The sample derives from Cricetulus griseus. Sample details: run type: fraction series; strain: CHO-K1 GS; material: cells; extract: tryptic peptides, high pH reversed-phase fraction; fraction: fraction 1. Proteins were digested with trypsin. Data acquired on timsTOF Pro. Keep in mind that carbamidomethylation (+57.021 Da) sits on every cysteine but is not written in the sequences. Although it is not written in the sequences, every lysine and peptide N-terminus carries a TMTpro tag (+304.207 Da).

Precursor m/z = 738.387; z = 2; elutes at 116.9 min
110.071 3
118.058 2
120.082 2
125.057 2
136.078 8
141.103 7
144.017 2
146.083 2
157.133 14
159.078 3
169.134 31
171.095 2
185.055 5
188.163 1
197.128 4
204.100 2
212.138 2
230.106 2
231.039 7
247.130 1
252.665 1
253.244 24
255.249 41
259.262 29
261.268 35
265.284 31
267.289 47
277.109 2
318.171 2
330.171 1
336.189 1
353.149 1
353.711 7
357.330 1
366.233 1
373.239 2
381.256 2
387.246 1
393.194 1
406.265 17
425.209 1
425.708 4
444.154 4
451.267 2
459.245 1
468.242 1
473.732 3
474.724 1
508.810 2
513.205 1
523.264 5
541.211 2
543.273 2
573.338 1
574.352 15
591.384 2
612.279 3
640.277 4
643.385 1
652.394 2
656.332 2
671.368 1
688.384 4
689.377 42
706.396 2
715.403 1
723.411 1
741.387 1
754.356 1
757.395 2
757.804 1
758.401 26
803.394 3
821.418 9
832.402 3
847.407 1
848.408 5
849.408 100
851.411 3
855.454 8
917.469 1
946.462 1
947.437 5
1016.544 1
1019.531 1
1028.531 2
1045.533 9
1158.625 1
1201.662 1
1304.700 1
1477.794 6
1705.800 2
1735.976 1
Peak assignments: y2 +ID at 247.130 | y3 +A at 318.171 | b1 +T at 406.265 | b3 +PA at 574.352 | b4 +D at 689.377 | b5 +C at 849.408 | b6 +P at 946.462 | b7 +V at 1045.533 | b8 +I at 1158.625 | b4-H2O at 671.368 | a5 at 821.418 | internal-PADC at 444.154 | internal-PADCP at 541.211 | internal-PADCPV at 640.277
Ranked matches: {"TPADCPVIAID": "99%"}
Calculated mass: 1474.7662 Da; Backbone bonds with an ion: 8 of 10